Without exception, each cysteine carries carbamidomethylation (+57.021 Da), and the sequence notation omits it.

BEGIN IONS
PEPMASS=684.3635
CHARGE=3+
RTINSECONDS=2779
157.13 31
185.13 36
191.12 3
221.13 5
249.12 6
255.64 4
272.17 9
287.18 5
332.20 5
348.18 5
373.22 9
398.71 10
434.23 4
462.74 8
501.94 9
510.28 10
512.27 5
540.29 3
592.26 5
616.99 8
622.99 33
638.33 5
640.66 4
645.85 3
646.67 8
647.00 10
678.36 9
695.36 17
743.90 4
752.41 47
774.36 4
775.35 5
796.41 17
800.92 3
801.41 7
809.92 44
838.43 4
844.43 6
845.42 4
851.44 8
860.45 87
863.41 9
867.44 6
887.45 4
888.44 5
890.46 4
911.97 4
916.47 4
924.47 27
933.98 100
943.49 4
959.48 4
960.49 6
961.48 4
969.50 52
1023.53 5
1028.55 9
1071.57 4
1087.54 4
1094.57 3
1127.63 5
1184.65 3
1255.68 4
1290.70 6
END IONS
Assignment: LAFTDGRPVAVGATGQHTPR
Match confidence: very high
Mods: none
Calculated mass: 2050.0708 Da
Error: -1.0 ppm
Matched intensity: 86%
Measured neutral mass: 2050.069 Da
Peak identities:
y18++ 933.98
y17++ 860.45
y19++ 969.50
y15++ 752.41
y16++ 809.92
b2 185.13
y18+++ 622.99
a2 157.13
y9 924.47
y6 695.36
y7 796.41
y19+++ isotope 647.00
y4 510.28
y7++ 398.71
parent-H2O+++ 678.36
y2 272.17
b10 1028.55
y3 373.22
y9++ 462.74
y17-H2O++ 851.44
y19+++ 646.67
y16-NH3++ 801.41
y19-H2O++ 960.49
y8 867.44
int. FT 249.12
y13 1290.70
b3 332.20
y5 638.33
int. FT-CO 221.13
y6++ 348.18
y10++ 512.27
b11 1127.63
y10 1023.53
y4++ 255.64
y15-NH3++ 743.90
b18++ 890.46
b13 1255.68
y11 1094.57
y13++ 645.85
b12 1184.65
y16-H2O++ 800.92

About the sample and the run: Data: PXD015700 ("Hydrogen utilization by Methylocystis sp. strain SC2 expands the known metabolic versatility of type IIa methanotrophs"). Origin (species): Methylocystis hydrogenophila. Conditions of this sample: strain: SC2; material: cells. The protease here was trypsin. Mass spectrometer used: Q Exactive.